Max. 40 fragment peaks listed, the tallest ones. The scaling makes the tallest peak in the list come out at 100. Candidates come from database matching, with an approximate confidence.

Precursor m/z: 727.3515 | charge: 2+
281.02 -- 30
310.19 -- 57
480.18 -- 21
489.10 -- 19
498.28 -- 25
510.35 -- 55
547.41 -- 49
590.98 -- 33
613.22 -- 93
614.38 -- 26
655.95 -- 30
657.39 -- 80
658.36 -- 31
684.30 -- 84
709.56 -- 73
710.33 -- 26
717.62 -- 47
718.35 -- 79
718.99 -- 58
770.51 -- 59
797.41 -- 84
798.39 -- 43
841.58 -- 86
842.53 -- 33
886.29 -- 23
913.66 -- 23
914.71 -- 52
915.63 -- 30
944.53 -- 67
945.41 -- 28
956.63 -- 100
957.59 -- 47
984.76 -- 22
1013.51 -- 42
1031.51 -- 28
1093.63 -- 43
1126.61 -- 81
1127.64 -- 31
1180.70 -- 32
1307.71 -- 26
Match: (fo)-SGTSHDAIFSIYK [leaning, 65%]; else S(fo)GTSHDAIFSIYK [doubtful, 15%]; else SGT(fo)SHDAIFSIYK [doubtful, 10%]
These differ only in where the modification sits.
Source protein: Transcription regulatory protein SNF12 (SNF12, P53628)
Precursor neutral mass: 1452.688 Da
Assignments under the best match:
- y2, 310.19
- b5-H2O, 480.18
- b5, 498.28
- y4, 510.35
- y9²⁺, 547.41
- y10²⁺, 590.98
- b6, 613.22
- b6 iso1, 614.38
- y5, 657.39
- y5 iso1, 658.36
- b7, 684.30
- parent-H2O²⁺, 718.35
- y6, 770.51
- b8, 797.41
- b8 iso1, 798.39
- y7, 841.58
- y7 iso1, 842.53
- b9, 944.53
- b9 iso1, 945.41
- y8, 956.63
- y8 iso1, 957.59
- b10-H2O, 1013.51
- b10, 1031.51
- y9, 1093.63
- b11-H2O, 1126.61
- b11-H2O iso1, 1127.64
- y10, 1180.70
- b12, 1307.71

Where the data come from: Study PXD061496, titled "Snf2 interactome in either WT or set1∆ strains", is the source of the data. Taxonomy: Saccharomyces cerevisiae. Sample conditions: material: Snf2-GFP affinity purification; extract: GFP nanobody pull-down, in-gel trypsin digest. The protein sample was treated with trypsin for digestion. The instrument used was Orbitrap Fusion. Fragment masses are of low resolution, good to about 0.5 m/z.